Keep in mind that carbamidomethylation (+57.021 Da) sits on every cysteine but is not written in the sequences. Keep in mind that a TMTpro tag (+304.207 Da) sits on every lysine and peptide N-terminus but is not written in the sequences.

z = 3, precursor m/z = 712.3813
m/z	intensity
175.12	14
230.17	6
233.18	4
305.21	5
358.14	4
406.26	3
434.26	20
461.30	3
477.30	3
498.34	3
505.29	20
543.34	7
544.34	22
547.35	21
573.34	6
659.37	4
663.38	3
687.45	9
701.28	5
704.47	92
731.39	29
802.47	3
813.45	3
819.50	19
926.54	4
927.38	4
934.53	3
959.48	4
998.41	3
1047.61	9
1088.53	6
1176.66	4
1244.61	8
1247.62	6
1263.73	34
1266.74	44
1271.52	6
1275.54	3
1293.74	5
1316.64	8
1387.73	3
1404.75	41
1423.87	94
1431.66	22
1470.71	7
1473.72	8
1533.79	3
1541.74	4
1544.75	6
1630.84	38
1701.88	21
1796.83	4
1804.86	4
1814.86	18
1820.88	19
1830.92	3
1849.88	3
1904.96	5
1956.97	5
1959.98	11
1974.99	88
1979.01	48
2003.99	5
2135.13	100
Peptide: EAPEPMELDDPKR
Conf.: 0.99
Modifications: only the fixed ones; Formula: C80[13C]14H153N19[15N]4O30S; Monoisotopic mass: 2134.1226 Da; Error: -0.2 ppm; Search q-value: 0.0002
Matched peaks:
* 175.12 = y1
* 305.21 = intact tag
* 358.14 = internal EPM
* 406.26 = a1
* 434.26 = b1
* 477.30 = a2
* 505.29 = b2
* 687.45 = y3-NH3
* 701.28 = internal PMELDD
* 704.47 = y3
* 731.39 = b4
* 802.47 = y4-NH3
* 819.50 = y4
* 934.53 = y5
* 959.48 = b6
* 1047.61 = y6
* 1088.53 = b7
* 1176.66 = y7
* 1316.64 = b9
* 1387.73 = y9-NH3
* 1404.75 = y9
* 1431.66 = b10
* 1533.79 = y10
* 1630.84 = y11
* 1701.88 = y12
* 2135.13 = precursor

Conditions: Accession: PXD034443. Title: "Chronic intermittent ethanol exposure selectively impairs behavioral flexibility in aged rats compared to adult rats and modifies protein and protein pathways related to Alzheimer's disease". Sample organism: Rattus norvegicus. The sample: material: hippocampus; time: aged (70 weeks old at start); tmt mix: ethanol gavage and water gavage rats; fraction: 12. Proteolytic enzyme: trypsin. What were the spectra measured on? Q Exactive HF.